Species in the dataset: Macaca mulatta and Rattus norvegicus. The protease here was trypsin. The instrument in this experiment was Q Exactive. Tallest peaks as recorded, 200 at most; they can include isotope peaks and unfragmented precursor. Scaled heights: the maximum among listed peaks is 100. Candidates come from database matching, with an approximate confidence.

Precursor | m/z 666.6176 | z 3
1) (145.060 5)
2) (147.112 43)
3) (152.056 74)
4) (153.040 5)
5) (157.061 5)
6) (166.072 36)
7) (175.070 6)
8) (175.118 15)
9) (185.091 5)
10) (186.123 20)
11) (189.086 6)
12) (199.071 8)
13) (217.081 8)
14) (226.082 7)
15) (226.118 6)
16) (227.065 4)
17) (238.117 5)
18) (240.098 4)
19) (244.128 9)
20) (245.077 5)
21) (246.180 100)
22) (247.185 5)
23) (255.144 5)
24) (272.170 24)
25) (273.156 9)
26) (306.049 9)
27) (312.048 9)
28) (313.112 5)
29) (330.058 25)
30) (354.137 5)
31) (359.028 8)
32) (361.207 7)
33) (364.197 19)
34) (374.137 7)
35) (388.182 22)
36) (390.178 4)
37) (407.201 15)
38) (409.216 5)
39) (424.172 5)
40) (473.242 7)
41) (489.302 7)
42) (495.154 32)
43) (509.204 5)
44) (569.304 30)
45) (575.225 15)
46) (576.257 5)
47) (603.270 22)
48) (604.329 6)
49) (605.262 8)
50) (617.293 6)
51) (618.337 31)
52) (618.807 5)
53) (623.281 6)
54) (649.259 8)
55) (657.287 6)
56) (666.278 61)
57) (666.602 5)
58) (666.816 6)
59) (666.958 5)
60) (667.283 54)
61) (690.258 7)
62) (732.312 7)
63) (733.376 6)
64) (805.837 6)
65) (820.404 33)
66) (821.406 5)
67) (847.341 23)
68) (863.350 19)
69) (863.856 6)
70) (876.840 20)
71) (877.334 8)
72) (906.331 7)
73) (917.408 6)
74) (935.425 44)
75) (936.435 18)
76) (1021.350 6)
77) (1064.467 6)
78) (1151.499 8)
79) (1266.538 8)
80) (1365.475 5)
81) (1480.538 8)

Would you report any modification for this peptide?
Yep: deamidation on N4.

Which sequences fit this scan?
SGKN[Deamidated]SQEDSEDSEDKDVK [0.99]

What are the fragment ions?
145.06 = b2, 147.11 = y1, 186.12 = internal GK, 189.09 = internal SE-CO, 199.07 = internal SE-H2O, 217.08 = internal SE, 227.07 = internal ED-H2O, 244.13 = internal KN[Deamidated], 245.08 = internal ED, 246.18 = y2, 247.19 = y2 iso1, 255.14 = b3-H2O, 273.16 = b3, 361.21 = y3, 388.18 = b4, 424.17 = b8++, 489.30 = y4, 576.26 = y10++, 603.27 = b6, 604.33 = y5, 732.31 = b7, 733.38 = y6, 805.84 = y14++, 820.40 = y7, 821.41 = y7 iso1, 847.34 = b8, 863.35 = y15++, 863.86 = y15++ iso1, 876.84 = b16++, 877.33 = b16++ iso1, 917.41 = y8-H2O, 935.43 = y8, 936.44 = y8 iso1, 1064.47 = y9, 1151.50 = y10, 1266.54 = y11

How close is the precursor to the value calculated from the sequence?
Theoretical m/z 666.6188; mass error -1.8 ppm.

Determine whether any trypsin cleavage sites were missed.
Total missed: 2 (after K3 and K15).

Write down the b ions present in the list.
b2, b3, b4, b6, b7, b8 and b16.

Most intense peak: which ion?
Identity of m/z 246.180: y2 - the last 2 residues (VK), charge 1+.